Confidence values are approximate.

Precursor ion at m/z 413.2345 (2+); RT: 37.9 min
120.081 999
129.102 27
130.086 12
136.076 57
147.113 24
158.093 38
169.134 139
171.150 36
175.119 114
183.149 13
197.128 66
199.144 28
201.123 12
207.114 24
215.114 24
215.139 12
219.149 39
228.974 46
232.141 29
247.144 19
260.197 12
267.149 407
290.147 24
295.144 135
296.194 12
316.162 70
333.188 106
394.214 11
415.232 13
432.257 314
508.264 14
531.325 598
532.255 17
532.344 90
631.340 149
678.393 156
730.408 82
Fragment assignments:
175.119 → y1 +R
232.141 → y2 +G
333.188 → y3 +T
432.257 → y4 +V
531.325 → y5 +V
678.393 → y6 +F
295.144 → b2 +FF
394.214 → b3 +V
158.093 → y1-NH3
215.114 → y2-NH3
316.162 → y3-NH3
415.232 → y4-NH3
267.149 → a2
171.150 → int(VV-CO)
199.144 → int(VV)
201.123 → int(VT)
219.149 → int(FV-CO)
247.144 → int(FV)
120.081 → imm F
ID: FFVVTGR
Certainty: near certain
Molecular formula: C40H60N10O9
Calculated mass: 824.4545 Da
Bonds covered: 6 of 6
Measured neutral mass: 824.454 Da

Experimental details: Sample conditions: organism: Metallosphaera javensis; material: whole cells; treatment: none (host monoculture). The protease used was trypsin. The instrument was Orbitrap Exploris 480, and the fragmentation method was HCD.